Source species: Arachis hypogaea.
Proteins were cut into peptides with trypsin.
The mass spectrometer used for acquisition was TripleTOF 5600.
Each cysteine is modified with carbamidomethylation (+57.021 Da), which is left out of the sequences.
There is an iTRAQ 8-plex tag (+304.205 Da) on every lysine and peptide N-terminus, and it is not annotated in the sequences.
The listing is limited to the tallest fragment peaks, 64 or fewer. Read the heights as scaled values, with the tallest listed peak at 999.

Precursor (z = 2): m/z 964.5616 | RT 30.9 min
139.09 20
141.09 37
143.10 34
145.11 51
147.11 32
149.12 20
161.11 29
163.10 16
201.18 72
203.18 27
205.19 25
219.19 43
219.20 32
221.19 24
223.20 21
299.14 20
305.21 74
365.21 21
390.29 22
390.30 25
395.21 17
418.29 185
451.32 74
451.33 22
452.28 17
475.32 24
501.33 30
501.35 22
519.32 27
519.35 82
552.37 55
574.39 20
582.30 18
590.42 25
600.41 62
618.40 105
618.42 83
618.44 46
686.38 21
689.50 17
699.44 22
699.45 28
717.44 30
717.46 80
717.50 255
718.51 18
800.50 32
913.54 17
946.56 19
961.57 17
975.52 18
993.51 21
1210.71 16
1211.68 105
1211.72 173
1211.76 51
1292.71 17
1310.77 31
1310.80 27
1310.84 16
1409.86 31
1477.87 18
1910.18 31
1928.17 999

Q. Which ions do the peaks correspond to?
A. 451.32 (y1) | 552.37 (y2) | 699.44 (y3) | 1211.68 (y8) | 1310.77 (y9) | 1409.86 (y10) | 418.29 (b1) | 519.35 (b2) | 618.42 (b3) | 1477.87 (b11) | 501.33 (b2-H2O) | 600.41 (b3-H2O) | 1211.72 (b9-H2O) | 390.30 (a1) | 590.42 (a3) | 1928.17 (precursor) | 299.14 (internal PNS)

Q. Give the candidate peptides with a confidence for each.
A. ITVVPNSLTFTK [firm, 99%]